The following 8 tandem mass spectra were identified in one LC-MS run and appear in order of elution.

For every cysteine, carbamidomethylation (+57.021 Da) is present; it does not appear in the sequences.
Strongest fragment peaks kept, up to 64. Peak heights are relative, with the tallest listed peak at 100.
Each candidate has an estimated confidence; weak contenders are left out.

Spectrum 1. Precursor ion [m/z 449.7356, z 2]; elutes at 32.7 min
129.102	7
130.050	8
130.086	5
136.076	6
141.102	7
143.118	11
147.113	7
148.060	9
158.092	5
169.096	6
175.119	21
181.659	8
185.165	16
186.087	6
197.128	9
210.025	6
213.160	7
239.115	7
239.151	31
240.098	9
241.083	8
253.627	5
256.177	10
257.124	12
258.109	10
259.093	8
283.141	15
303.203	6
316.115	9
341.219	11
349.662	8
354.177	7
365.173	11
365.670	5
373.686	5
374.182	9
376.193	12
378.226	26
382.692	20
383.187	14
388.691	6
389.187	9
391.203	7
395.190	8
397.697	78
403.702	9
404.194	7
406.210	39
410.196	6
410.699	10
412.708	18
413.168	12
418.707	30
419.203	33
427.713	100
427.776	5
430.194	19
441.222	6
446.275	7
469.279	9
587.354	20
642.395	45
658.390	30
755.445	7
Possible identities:
- VLQQPGQE [0.90]
Modified residues: none | Error: +1.2 ppm | Explained intensity: 13% | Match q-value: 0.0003 | Taxon: Mycobacterium tuberculosis | Precursor neutral mass: 897.457 Da
Annotated peaks:
129.102	7	?
130.050	8	y1-18
130.086	5	?
136.076	6	?
141.102	7	?
143.118	11	?
147.113	7	?
148.060	9	y1
158.092	5	?
169.096	6	?
175.119	21	?
181.659	8	?
185.165	16	a2
186.087	6	?
197.128	9	?
210.025	6	?
213.160	7	b2
239.115	7	?
239.151	31	?
240.098	9	?
241.083	8	?
253.627	5	?
256.177	10	?
257.124	12	?
258.109	10	y2-18
259.093	8	y2-17
283.141	15	?
303.203	6	?
316.115	9	y3-17
341.219	11	b3
349.662	8	?
354.177	7	?
365.173	11	?
365.670	5	?
373.686	5	?
374.182	9	?
376.193	12	?
378.226	26	?
382.692	20	?
383.187	14	?
388.691	6	?
389.187	9	?
391.203	7	?
395.190	8	?
397.697	78	?
403.702	9	?
404.194	7	?
406.210	39	?
410.196	6	?
410.699	10	?
412.708	18	?
413.168	12	y4-17
418.707	30	?
419.203	33	?
427.713	100	?
427.776	5	?
430.194	19	y4
441.222	6	parent-17(2+)
446.275	7	?
469.279	9	b4
587.354	20	?
642.395	45	?
658.390	30	?
755.445	7	?
Probably co-isolated: GSPAANVGVK/2 at m/z 450.25, with y1 147.113 | y3 303.203 | y6 587.354 | y7 658.390 | y8 755.445

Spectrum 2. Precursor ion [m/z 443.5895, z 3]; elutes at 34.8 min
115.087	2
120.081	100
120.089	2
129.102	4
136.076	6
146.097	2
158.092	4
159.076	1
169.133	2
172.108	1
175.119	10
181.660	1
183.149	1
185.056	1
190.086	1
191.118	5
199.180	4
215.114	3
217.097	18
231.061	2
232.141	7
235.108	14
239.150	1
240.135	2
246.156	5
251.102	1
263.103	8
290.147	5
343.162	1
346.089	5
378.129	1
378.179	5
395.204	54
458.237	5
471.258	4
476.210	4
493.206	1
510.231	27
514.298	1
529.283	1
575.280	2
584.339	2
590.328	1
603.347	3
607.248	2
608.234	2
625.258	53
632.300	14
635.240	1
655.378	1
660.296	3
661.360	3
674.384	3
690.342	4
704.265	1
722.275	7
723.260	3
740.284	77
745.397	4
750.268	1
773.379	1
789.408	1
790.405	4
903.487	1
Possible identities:
- KQDVLAAAEQKK [0.90]
Modified residues: none | Error: +0.5 ppm | Explained intensity: 24% | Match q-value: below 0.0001 | Taxon: Mycobacterium tuberculosis | Precursor neutral mass: 1327.747 Da
Annotated peaks:
115.087	2	?
120.081	100	b2-18(2+)
120.089	2	?
129.102	4	y1-18
136.076	6	?
146.097	2	?
158.092	4	?
159.076	1	?
169.133	2	?
172.108	1	?
175.119	10	?
181.660	1	?
183.149	1	?
185.056	1	?
190.086	1	?
191.118	5	?
199.180	4	?
215.114	3	?
217.097	18	?
231.061	2	?
232.141	7	?
235.108	14	?
239.150	1	b2-18
240.135	2	b2-17
246.156	5	?
251.102	1	?
263.103	8	?
290.147	5	?
343.162	1	QDV internal
346.089	5	?
378.129	1	?
378.179	5	?
395.204	54	?
458.237	5	?
471.258	4	b4
476.210	4	?
493.206	1	?
510.231	27	?
514.298	1	y4-18
529.283	1	?
575.280	2	?
584.339	2	b5
590.328	1	?
603.347	3	y5
607.248	2	?
608.234	2	?
625.258	53	?
632.300	14	?
635.240	1	?
655.378	1	b6
660.296	3	?
661.360	3	?
674.384	3	y6
690.342	4	?
704.265	1	?
722.275	7	?
723.260	3	?
740.284	77	?
745.397	4	?
750.268	1	?
773.379	1	?
789.408	1	?
790.405	4	?
903.487	1	?
Probably co-isolated: FDDDYGR/2 at m/z 444.18, with y1 175.119 | y2 232.141 | b2 263.103 | b3 378.129 | y3 395.204 | y4 510.231 | y5 625.258 | y6 740.284

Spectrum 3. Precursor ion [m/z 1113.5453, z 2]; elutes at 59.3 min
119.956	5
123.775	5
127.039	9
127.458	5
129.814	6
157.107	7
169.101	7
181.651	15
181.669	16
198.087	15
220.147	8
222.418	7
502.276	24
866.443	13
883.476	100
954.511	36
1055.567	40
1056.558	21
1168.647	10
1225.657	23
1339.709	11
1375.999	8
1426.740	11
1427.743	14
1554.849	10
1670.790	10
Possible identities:
- GSAVNQDGASNGLTAPNGLAQQR [0.90]
Modified residues: none | Error: -1.1 ppm | Explained intensity: 70% | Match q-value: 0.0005 | Taxon: Mycobacterium tuberculosis | Precursor neutral mass: 2225.076 Da
Annotated peaks:
119.956	5	?
123.775	5	?
127.039	9	?
127.458	5	?
129.814	6	?
157.107	7	y1-18
169.101	7	?
181.651	15	?
181.669	16	?
198.087	15	b3-18
220.147	8	?
222.418	7	?
502.276	24	y4
866.443	13	y8-17
883.476	100	y8
954.511	36	y9
1055.567	40	y10
1056.558	21	?
1168.647	10	y11
1225.657	23	y12
1339.709	11	y13
1375.999	8	?
1426.740	11	y14
1427.743	14	y14+i
1554.849	10	?
1670.790	10	?

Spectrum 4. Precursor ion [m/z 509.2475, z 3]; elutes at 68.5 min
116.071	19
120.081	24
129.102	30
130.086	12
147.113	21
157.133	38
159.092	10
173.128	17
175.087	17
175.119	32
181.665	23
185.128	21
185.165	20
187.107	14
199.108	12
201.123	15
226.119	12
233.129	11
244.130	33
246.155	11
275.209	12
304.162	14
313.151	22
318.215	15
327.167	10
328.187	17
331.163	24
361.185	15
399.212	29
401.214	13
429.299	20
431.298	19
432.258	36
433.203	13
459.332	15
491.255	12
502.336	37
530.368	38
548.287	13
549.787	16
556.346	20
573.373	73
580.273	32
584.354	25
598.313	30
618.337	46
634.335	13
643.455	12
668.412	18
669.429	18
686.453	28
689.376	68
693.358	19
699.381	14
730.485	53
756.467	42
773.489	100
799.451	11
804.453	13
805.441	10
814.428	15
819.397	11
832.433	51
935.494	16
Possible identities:
- ESNPYNKLFEER [0.90]
Modified residues: none | Error: -0.1 ppm | Explained intensity: 13% | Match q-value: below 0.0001 | Taxon: Mycobacterium tuberculosis | Precursor neutral mass: 1524.721 Da
Annotated peaks:
116.071	19	?
120.081	24	immonium F
129.102	30	?
130.086	12	?
147.113	21	?
157.133	38	?
159.092	10	?
173.128	17	?
175.087	17	?
175.119	32	y1
181.665	23	?
185.128	21	?
185.165	20	?
187.107	14	?
199.108	12	?
201.123	15	?
226.119	12	?
233.129	11	?
244.130	33	?
246.155	11	?
275.209	12	?
304.162	14	y2
313.151	22	?
318.215	15	?
327.167	10	?
328.187	17	?
331.163	24	?
361.185	15	?
399.212	29	?
401.214	13	?
429.299	20	?
431.298	19	?
432.258	36	?
433.203	13	y3
459.332	15	?
491.255	12	?
502.336	37	?
530.368	38	?
548.287	13	?
549.787	16	y8(2+)
556.346	20	?
573.373	73	?
580.273	32	y4
584.354	25	?
598.313	30	y9(2+)
618.337	46	?
634.335	13	?
643.455	12	?
668.412	18	?
669.429	18	?
686.453	28	?
689.376	68	?
693.358	19	y5
699.381	14	?
730.485	53	?
756.467	42	?
773.489	100	?
799.451	11	?
804.453	13	?
805.441	10	?
814.428	15	?
819.397	11	?
832.433	51	?
935.494	16	y7

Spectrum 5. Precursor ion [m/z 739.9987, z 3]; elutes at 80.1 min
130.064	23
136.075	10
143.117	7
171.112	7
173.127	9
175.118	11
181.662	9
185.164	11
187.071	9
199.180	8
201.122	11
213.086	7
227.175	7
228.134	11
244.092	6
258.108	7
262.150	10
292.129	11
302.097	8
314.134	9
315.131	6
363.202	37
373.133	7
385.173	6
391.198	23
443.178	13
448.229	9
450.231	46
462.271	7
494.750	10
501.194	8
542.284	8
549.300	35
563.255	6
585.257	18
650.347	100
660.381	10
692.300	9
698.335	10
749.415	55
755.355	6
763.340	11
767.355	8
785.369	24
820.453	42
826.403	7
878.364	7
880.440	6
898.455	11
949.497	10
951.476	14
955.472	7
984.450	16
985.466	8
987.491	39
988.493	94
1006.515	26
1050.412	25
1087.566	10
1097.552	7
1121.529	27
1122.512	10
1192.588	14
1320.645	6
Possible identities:
- IIEGEPETDLAGDDAEDWSR [0.90]
Modified residues: none | Error: +1.5 ppm | Explained intensity: 12% | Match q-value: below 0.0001 | Taxon: Mycobacterium tuberculosis | Precursor neutral mass: 2216.974 Da
Annotated peaks:
130.064	23	?
136.075	10	?
143.117	7	?
171.112	7	?
173.127	9	?
175.118	11	y1
181.662	9	?
185.164	11	?
187.071	9	?
199.180	8	a2
201.122	11	?
213.086	7	?
227.175	7	b2
228.134	11	?
244.092	6	?
258.108	7	?
262.150	10	y2
292.129	11	?
302.097	8	?
314.134	9	?
315.131	6	?
363.202	37	?
373.133	7	?
385.173	6	?
391.198	23	?
443.178	13	?
448.229	9	y3
450.231	46	?
462.271	7	?
494.750	10	?
501.194	8	?
542.284	8	b5
549.300	35	?
563.255	6	y4
585.257	18	?
650.347	100	?
660.381	10	?
692.300	9	y5
698.335	10	?
749.415	55	?
755.355	6	?
763.340	11	y6
767.355	8	?
785.369	24	?
820.453	42	?
826.403	7	?
878.364	7	y7
880.440	6	?
898.455	11	?
949.497	10	?
951.476	14	?
955.472	7	?
984.450	16	b9
985.466	8	?
987.491	39	?
988.493	94	?
1006.515	26	?
1050.412	25	y9
1087.566	10	?
1097.552	7	?
1121.529	27	?
1122.512	10	?
1192.588	14	?
1320.645	6	?
Probably co-isolated: LSPDTAAEIGAADGEAVTVSTSR/3 at m/z 740.03, with b2 201.122 | y4 450.231 | y5 549.300 | y6 650.347 | y7 749.415 | b8 785.369 | y8 820.453 | b9 898.455 | y9 949.497 | b10 955.472 | y10 1006.515 | b12 1097.552 | y14 1320.645

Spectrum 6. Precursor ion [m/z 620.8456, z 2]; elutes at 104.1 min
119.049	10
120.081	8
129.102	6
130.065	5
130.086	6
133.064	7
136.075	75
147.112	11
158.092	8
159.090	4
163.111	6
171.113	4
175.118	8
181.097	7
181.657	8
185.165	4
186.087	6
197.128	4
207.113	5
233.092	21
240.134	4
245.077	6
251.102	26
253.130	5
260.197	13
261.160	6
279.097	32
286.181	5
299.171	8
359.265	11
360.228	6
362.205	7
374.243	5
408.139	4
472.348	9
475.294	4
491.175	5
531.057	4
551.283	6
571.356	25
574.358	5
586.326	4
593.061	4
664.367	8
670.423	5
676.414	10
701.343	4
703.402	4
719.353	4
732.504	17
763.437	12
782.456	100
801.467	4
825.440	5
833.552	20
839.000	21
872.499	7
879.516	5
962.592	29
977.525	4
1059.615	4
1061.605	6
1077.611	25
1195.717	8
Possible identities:
- YDETLFLVLK [0.99]
Modified residues: none | Error: +1.3 ppm | Explained intensity: 47% | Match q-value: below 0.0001 | Taxon: Mycobacterium tuberculosis | Precursor neutral mass: 1239.677 Da
Annotated peaks:
119.049	10	?
120.081	8	immonium F
129.102	6	y1-18
130.065	5	?
130.086	6	y1-17
133.064	7	?
136.075	75	immonium Y
147.112	11	y1
158.092	8	?
159.090	4	?
163.111	6	?
171.113	4	?
175.118	8	?
181.097	7	?
181.657	8	?
185.165	4	?
186.087	6	?
197.128	4	?
207.113	5	?
233.092	21	?
240.134	4	?
245.077	6	DE internal
251.102	26	a2
253.130	5	?
260.197	13	y2
261.160	6	LF internal
279.097	32	b2
286.181	5	?
299.171	8	?
359.265	11	y3
360.228	6	FLV internal
362.205	7	TLF internal
374.243	5	LFL internal
408.139	4	b3
472.348	9	y4
475.294	4	TLFL internal
491.175	5	b4-18
531.057	4	?
551.283	6	?
571.356	25	?
574.358	5	?
586.326	4	?
593.061	4	?
664.367	8	?
670.423	5	?
676.414	10	?
701.343	4	?
703.402	4	?
719.353	4	?
732.504	17	y6
763.437	12	?
782.456	100	?
801.467	4	?
825.440	5	?
833.552	20	y7
839.000	21	?
872.499	7	?
879.516	5	?
962.592	29	y8
977.525	4	?
1059.615	4	y9-18
1061.605	6	?
1077.611	25	y9
1195.717	8	?
Probably co-isolated: AELATVAGATDVVLAEGFK/3 at m/z 621.33, with y5 551.283 | y6 664.367 | y7 763.437 | y9 977.525

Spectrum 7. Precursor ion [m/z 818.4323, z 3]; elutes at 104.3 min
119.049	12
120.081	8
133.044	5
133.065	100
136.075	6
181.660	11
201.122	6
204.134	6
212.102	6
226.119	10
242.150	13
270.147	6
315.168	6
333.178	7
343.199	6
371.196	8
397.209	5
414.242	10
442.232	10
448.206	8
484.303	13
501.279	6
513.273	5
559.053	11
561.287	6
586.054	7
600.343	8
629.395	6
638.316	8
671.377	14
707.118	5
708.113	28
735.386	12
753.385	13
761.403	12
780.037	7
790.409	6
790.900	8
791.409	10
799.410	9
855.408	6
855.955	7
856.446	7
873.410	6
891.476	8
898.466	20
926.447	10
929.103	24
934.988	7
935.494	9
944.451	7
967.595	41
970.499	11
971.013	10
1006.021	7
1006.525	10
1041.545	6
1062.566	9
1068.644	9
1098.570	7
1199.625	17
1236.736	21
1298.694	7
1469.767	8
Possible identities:
- TAGSGEAWLAICPATPQLVQVGVK [0.90]
Modified residues: only the fixed ones | Error: -1.4 ppm | Explained intensity: 18% | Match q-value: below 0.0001 | Taxon: Mycobacterium tuberculosis | Precursor neutral mass: 2452.275 Da
Annotated peaks:
119.049	12	?
120.081	8	?
133.044	5	immonium C(cam)
133.065	100	?
136.075	6	?
181.660	11	?
201.122	6	?
204.134	6	?
212.102	6	b3-18
226.119	10	?
242.150	13	?
270.147	6	?
315.168	6	?
333.178	7	?
343.199	6	?
371.196	8	?
397.209	5	?
414.242	10	?
442.232	10	?
448.206	8	?
484.303	13	y9(2+)
501.279	6	?
513.273	5	?
559.053	11	?
561.287	6	?
586.054	7	?
600.343	8	?
629.395	6	y6
638.316	8	?
671.377	14	?
707.118	5	?
708.113	28	?
735.386	12	?
753.385	13	?
761.403	12	?
780.037	7	?
790.409	6	?
790.900	8	?
791.409	10	?
799.410	9	?
855.408	6	b9-18
855.955	7	?
856.446	7	?
873.410	6	b9
891.476	8	?
898.466	20	?
926.447	10	b10-18
929.103	24	?
934.988	7	?
935.494	9	?
944.451	7	b10
967.595	41	y9
970.499	11	?
971.013	10	?
1006.021	7	?
1006.525	10	?
1041.545	6	?
1062.566	9	?
1068.644	9	y10
1098.570	7	?
1199.625	17	?
1236.736	21	y12
1298.694	7	?
1469.767	8	?

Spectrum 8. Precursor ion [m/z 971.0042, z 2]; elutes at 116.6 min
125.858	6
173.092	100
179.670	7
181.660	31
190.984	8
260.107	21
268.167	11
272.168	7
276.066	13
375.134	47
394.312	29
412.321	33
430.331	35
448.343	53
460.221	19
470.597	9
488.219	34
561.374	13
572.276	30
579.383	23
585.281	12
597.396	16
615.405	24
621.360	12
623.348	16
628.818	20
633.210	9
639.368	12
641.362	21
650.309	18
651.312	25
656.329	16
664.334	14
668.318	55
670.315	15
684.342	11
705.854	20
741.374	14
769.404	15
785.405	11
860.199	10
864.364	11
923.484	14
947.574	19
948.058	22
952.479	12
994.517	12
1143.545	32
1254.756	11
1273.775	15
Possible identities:
- VCDLPVTSAAELATALGVPG [0.90]
Modified residues: only the fixed ones | Error: +0.7 ppm | Explained intensity: 27% | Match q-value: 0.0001 | Taxon: Mycobacterium tuberculosis | Precursor neutral mass: 1939.994 Da
Annotated peaks:
125.858	6	?
173.092	100	y2
179.670	7	?
181.660	31	?
190.984	8	?
260.107	21	b2
268.167	11	?
272.168	7	?
276.066	13	?
375.134	47	b3
394.312	29	?
412.321	33	?
430.331	35	?
448.343	53	?
460.221	19	a4
470.597	9	?
488.219	34	b4
561.374	13	?
572.276	30	?
579.383	23	?
585.281	12	b5
597.396	16	?
615.405	24	?
621.360	12	?
623.348	16	?
628.818	20	?
633.210	9	?
639.368	12	?
641.362	21	?
650.309	18	?
651.312	25	?
656.329	16	?
664.334	14	?
668.318	55	?
670.315	15	?
684.342	11	b6
705.854	20	?
741.374	14	?
769.404	15	?
785.405	11	?
860.199	10	?
864.364	11	?
923.484	14	?
947.574	19	?
948.058	22	?
952.479	12	?
994.517	12	?
1143.545	32	b11
1254.756	11	?
1273.775	15	?

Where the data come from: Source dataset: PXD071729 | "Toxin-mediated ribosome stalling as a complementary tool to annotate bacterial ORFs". Taxonomy: Mycobacterium tuberculosis H37Rv. Digestion was done with trypsin. Source instrument: Orbitrap Eclipse.